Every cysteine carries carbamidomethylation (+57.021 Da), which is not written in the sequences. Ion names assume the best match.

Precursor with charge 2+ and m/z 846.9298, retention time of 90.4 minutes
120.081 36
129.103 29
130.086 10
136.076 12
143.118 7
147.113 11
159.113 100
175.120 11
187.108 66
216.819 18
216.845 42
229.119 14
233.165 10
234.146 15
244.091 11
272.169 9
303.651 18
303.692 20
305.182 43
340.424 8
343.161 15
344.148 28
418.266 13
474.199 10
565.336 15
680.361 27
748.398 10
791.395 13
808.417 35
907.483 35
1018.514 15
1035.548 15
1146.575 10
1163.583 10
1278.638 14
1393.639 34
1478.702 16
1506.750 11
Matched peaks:
| m/z | ion |
|---|---|
| 159.113 | a2+ |
| 187.108 | b2+ |
| 305.182 | y3+ |
| 120.081 | imm F |
| 907.483 | y8+ |
| 808.417 | y7+ |
| 1393.639 | y12+ |
| 129.103 | y1-H2O+ |
| 344.148 | internal LDD |
| 680.361 | y6+ |
| 1035.548 | y9+ |
| 1018.514 | y9-NH3+ |
| 565.336 | y5+ |
| 234.146 | y2+ |
| 343.161 | internal VQD |
| 1278.638 | y11+ |
| 229.119 | internal LD |
| 418.266 | y4+ |
| 791.395 | y7-NH3+ |
| 1506.750 | y13+ |
| 147.113 | y1+ |
| 244.091 | internal DQ |
| 130.086 | y1-NH3+ |
| 1163.583 | y10+ |
| 1146.575 | y10-NH3+ |
Possible identities: {"SVLDDQQVQDFLASK": 0.99}
Modified residues: none
Calculated mass: 1691.8366 Da
From protein: ATP synthase subunit delta (atpH, P95786)
Protein positions: 38-52
Species: Streptococcus mutans
Precursor neutral mass: 1691.845 Da
Peptide ends: one end was not made by the enzyme
Residues whose order the peaks leave open: S1-V2

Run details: Organism(s): Streptococcus mutans serotype C. Sample details: material: cytoplasmic membrane; medium: Terleckyj defined medium; genotype: wild type. Digested with trypsin. Acquired on Q Exactive HF.